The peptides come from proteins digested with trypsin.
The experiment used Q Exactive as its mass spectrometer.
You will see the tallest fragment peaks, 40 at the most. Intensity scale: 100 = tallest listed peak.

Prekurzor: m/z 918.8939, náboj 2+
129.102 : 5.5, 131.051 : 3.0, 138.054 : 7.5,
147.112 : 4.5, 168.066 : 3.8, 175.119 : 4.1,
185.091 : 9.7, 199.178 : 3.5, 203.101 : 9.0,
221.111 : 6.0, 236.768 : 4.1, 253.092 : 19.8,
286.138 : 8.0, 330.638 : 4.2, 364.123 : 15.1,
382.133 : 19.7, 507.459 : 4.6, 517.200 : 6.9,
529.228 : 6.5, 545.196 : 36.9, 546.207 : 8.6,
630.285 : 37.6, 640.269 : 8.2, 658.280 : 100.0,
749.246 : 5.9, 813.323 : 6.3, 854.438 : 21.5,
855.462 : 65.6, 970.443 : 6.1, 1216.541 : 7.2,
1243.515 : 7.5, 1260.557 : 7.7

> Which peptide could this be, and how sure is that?
HDEYLPTNSEGNSATTT, near certain

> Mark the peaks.
203.101	y2-H2O
221.111	y2
253.092	b2
364.123	b3-H2O
382.133	b3
517.200	a4
529.228	b9++
545.196	b4
630.285	a5
640.269	b5-H2O
658.280	b5
1243.515	b11